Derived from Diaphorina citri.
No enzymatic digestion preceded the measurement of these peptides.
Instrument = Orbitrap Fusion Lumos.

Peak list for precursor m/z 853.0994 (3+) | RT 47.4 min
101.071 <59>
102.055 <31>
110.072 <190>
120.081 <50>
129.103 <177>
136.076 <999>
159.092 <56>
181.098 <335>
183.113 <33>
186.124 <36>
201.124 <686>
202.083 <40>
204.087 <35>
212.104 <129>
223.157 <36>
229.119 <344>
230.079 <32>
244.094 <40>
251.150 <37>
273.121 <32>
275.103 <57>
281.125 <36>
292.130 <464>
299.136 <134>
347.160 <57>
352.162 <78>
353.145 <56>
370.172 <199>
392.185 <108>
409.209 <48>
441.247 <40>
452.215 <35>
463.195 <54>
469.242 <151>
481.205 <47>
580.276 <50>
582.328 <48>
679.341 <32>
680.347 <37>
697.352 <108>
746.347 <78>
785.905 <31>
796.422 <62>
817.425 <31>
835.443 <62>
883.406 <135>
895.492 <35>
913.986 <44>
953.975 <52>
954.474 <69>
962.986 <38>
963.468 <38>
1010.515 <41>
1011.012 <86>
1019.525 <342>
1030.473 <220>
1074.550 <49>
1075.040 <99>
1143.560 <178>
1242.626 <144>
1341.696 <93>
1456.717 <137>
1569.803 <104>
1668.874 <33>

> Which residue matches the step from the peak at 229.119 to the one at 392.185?
The difference is 163.066, which corresponds to tyrosine (Y), residue mass 163.063.

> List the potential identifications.
DIYQPNSAVLDVVIFHRDDNNI
Confidence: 99%

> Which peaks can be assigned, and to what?
101.071 Imm-Q, 110.072 Imm-H, 120.081 Imm-F, 136.076 Imm-Y, 201.124 a2, 202.083 internal NS, 212.104 internal PN, 229.119 b2, 230.079 internal DN, 273.121 internal NSA, 281.125 internal PNS-H2O, 292.130 internal YQ, 299.136 internal PNS, 370.172 internal PNSA, 392.185 b3, 469.242 internal PNSAV, 582.328 internal PNSAVL, 746.347 y6, 883.406 y7, 913.986 y16^2, 1010.515 y18-H2O^2, 1011.012 y18-NH3^2, 1019.525 y18^2, 1030.473 y8, 1074.550 y19-H2O^2, 1075.040 y19-NH3^2, 1143.560 y9, 1242.626 y10, 1341.696 y11, 1456.717 y12, 1569.803 y13, 1668.874 y14

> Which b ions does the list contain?
b2 and b3.

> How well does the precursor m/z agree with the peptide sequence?
A theoretical m/z of 853.0942 puts the error at +6.1 ppm.

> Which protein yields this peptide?
Allergen Cr-PI (LOC103514781, A0A1S4EI64), residues 994 to 1015.

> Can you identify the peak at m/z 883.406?
The ion y7 accounts for m/z 883.406: the last 7 residues (HRDDNNI), charge 1+.